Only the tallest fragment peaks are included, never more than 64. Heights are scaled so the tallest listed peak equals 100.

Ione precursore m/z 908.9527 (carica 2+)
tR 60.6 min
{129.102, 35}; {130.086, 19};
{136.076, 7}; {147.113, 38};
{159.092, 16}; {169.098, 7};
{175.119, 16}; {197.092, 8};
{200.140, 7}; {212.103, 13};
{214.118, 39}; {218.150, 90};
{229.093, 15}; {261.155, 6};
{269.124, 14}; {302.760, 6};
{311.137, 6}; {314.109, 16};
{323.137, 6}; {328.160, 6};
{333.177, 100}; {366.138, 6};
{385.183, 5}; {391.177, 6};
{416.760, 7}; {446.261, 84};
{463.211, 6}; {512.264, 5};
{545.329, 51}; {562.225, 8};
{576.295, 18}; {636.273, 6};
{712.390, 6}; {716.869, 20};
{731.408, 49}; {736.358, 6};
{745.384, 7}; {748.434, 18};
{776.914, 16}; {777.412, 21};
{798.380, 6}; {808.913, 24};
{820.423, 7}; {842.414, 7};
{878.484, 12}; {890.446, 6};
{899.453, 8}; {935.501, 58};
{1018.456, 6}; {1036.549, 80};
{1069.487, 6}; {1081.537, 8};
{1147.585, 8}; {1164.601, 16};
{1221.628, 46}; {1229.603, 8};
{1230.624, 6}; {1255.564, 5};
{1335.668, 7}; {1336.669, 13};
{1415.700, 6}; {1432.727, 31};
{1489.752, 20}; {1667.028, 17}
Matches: {"VNNGPNGQTGFWVIDAK": 0.99}
Calculated mass: 1815.8904 Da; Precursor error: +0.2 ppm; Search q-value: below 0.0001; Neutral mass: 1815.891 Da; Stretches of unproven order: V1-N2
Peak annotations: 333.177 y3 | 218.150 y2 | 446.261 y4 | 1036.549 y9 | 935.501 y8 | 545.329 y5 | 731.408 y6 | 1221.628 y11 | 214.118 b2 | 147.113 y1 | 129.102 y1-H2O | 1432.727 y13 | 716.869 y13++ | 1489.752 y14 | 130.086 y1-NH3 | 1164.601 y10 | 159.092 immonium W | 229.093 internal NN | 269.124 internal NGP | 212.103 internal PN | 878.484 y7 | 197.092 b2-NH3 | 1147.585 y10-NH3 | 745.384 y14++ | 1335.668 y12 | 200.140 y2-H2O | 328.160 b3 | 391.177 internal GFW | 311.137 b3-NH3 | 1415.700 y13-NH3 | 636.273 b7-NH3 | 385.183 b4

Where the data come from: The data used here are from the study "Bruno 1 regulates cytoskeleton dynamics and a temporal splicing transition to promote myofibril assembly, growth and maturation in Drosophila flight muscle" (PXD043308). The specimen is from Drosophila melanogaster. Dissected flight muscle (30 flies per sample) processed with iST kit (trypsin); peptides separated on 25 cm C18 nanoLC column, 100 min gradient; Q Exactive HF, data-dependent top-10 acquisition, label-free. Sample details: material: flight muscle. Peptides were produced with trypsin as the protease. The instrument in this experiment was Q Exactive HF; ions were fragmented by HCD.